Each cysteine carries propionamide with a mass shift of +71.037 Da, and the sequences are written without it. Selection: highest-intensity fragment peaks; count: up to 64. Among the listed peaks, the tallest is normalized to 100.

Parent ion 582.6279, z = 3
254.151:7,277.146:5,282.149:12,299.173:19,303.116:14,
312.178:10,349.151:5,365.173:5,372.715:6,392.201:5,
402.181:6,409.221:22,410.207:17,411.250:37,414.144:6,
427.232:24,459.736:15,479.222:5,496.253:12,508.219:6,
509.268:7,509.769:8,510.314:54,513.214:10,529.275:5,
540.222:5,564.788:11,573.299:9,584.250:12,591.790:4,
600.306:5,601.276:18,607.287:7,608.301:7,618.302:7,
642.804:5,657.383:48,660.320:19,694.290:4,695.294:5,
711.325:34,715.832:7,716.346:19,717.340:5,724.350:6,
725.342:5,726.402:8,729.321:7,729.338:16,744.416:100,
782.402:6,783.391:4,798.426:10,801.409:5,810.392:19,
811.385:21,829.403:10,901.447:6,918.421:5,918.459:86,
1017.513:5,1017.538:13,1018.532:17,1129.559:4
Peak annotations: 312.178 -> y2 +HR, 411.250 -> y3 +V, 510.314 -> y4 +V, 657.383 -> y5 +F, 744.416 -> y6 +S, 372.715 -> y6++, 918.459 -> y7 +C, 459.736 -> y7++, 1017.538 -> y8 +V, 509.268 -> y8++, 573.299 -> y9++ +Q, 660.320 -> y10++ +C, 724.350 -> y11++ +Q, 299.173 -> b3 +QGL, 427.232 -> b4 +Q, 601.276 -> b5 +C, 729.338 -> b6 +Q, 726.402 -> y6-H2O, 901.447 -> y7-NH3, 564.788 -> y9-NH3++, 715.832 -> y11-NH3++, 282.149 -> b3-NH3, 409.221 -> b4-H2O, 410.207 -> b4-NH3, 584.250 -> b5-NH3, 711.325 -> b6-H2O, 810.392 -> b7-H2O, 811.385 -> b7-NH3, 402.181 -> int. CQV, 509.769 -> y8++ isotope
Peptide call: QGLQCQVCSFVVHR, probability 99%
Elemental formula: C74H120N24O21S2; Calculated mass: 1744.8501 Da; Precursor mass error: +6.7 ppm; Source protein: Protein kinase C gamma type (PRKCG, P05129); Taxon: Homo sapiens; Neutral mass: 1744.862 Da

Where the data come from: The biological source of the sample is Homo sapiens. The sample: material: cerebral cortex; clinical group: chronic traumatic encephalopathy; extract: sarkosyl-insoluble fraction. Digestion of the proteins employed trypsin. The mass spectrometer was timsTOF Pro.